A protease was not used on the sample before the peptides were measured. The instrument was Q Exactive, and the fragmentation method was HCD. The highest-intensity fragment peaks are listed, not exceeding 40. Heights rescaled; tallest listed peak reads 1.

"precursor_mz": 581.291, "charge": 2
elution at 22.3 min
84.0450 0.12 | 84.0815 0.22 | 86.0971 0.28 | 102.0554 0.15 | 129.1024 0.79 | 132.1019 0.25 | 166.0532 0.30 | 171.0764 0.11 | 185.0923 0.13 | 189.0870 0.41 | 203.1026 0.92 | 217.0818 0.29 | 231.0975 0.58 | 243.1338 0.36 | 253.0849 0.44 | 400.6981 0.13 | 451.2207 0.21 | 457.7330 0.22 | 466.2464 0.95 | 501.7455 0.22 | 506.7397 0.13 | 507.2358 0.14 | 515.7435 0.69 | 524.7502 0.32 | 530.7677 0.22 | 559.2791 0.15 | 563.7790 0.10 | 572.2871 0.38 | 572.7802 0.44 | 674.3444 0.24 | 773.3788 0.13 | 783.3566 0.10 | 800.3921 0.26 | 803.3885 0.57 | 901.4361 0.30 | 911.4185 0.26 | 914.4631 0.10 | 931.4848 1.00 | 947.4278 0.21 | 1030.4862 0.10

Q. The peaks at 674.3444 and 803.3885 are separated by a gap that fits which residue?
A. A residue mass of 129.0426, that of glutamate (E), matches the observed gap of 129.0441.

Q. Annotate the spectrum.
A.
132.10 y1 +L
674.34 y5
803.39 y6 +E
931.48 y7 +K
466.25 y7(2+)
530.77 y8(2+) +E
231.10 b2 +TE
773.38 b6
901.44 b7 +Q
451.22 b7(2+)
1030.49 b8 +E
515.74 b8(2+)
243.13 y2-H2O
914.46 y7-NH3
457.73 y7-NH3(2+)
506.74 b8-H2O(2+)
203.10 a2
572.29 precursor-H2O(2+)
572.78 precursor-NH3(2+)
84.05 immonium E-H2O
84.08 immonium K-NH3
86.10 immonium L/I
102.06 immonium E

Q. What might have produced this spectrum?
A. TEKEREQEL
Conf.: firm

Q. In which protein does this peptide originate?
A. RNA polymerase-associated protein RTF1 homolog (RTF1, Q92541), residues 200 to 208.

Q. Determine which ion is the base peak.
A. m/z 931.4848: y7, the last 7 residues (KEREQEL), charge 1+.